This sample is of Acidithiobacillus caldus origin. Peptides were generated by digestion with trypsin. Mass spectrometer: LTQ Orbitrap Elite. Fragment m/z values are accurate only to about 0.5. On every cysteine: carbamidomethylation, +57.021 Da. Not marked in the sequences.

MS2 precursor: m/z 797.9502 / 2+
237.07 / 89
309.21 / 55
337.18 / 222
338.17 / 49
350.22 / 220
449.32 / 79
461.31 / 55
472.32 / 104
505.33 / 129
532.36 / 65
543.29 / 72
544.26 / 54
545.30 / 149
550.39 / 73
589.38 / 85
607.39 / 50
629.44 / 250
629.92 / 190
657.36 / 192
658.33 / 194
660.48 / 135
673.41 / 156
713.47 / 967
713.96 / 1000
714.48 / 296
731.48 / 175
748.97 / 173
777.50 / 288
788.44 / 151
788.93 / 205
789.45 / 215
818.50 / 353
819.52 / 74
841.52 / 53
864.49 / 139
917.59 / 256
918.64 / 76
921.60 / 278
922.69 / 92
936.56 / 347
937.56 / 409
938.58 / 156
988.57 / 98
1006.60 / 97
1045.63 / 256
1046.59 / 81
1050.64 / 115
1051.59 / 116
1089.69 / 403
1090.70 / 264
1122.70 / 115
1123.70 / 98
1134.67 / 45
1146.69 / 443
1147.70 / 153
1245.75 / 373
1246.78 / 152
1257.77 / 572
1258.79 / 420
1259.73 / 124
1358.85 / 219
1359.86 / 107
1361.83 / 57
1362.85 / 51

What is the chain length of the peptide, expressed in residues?
16 amino acid residues.

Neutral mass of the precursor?
The value is 1593.886 Da, the product of (m/z − 1.00728) and 2.

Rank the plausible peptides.
VHIVTGAVSAAQNISK (firm, 99%)

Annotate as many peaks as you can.
mz,ion
461.31,y4
731.48,y7
818.50,y8
917.59,y9
988.57,y10
1045.63,y11
1146.69,y12
1245.75,y13
1358.85,y14
237.07,b2
350.22,b3
449.32,b4
550.39,b5
607.39,b6
777.50,b8
864.49,b9
1006.60,b11
1134.67,b12
1361.83,b14
713.47,y7-18
532.36,b5-18
589.38,y5 or b6-18
660.48,y6 or b7-18
788.93,p-18^2
819.52,y8 iso1
918.64,y9 iso1
1046.59,y11 iso1
1147.70,y12 iso1
1246.78,y13 iso1
1359.86,y14 iso1
1362.85,b14 iso1

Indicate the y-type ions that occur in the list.
y4, y7, y8, y9, y10, y11, y12, y13 and y14.

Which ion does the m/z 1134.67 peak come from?
Ion: b12. m/z: 1134.67. Corresponds to the first 12 residues (VHIVTGAVSAAQ), charge 1+.